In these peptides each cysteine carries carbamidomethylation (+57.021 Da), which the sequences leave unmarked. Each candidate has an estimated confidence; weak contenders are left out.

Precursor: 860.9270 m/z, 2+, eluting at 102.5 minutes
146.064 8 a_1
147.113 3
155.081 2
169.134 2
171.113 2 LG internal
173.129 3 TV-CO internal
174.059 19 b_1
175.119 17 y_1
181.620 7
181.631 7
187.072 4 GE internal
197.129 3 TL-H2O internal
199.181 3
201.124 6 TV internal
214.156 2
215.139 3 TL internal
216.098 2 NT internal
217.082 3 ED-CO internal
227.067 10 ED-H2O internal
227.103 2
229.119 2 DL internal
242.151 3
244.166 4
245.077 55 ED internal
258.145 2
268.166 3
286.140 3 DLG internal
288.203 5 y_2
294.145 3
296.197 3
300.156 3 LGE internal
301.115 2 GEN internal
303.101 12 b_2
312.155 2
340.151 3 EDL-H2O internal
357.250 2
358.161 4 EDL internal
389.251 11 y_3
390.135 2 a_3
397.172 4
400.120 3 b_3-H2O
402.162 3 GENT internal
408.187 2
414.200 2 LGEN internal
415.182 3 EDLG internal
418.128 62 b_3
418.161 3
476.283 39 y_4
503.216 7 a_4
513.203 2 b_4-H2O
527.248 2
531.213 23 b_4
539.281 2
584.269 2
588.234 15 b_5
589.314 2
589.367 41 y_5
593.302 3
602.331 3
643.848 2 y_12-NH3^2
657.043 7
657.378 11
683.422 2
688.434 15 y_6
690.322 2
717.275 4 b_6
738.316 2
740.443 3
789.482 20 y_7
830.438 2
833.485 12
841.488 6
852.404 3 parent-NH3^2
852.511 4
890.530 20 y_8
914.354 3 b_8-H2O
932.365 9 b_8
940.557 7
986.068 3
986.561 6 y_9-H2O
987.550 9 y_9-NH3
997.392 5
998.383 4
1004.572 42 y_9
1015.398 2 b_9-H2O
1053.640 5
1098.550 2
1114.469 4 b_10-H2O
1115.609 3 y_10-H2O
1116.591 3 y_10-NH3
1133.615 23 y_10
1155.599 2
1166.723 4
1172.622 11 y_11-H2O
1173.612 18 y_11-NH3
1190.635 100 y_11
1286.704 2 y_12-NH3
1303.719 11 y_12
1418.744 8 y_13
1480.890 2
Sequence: [Acetyl]-MEDLGENTTVLSTLR (99%)
Mods: acetylation on the N-terminus
Chemical formula: C71H121N19O28S
Precursor mass error: +2.6 ppm
Matched intensity: 82%
Bonds covered: 14 of 14
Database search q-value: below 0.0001
Observed mass: 1719.839 Da

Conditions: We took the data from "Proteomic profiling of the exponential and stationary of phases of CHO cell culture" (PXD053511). The sample was prepared from Cricetulus griseus. Protein cleavage by trypsin. How were the spectra acquired? On Orbitrap Eclipse, using HCD.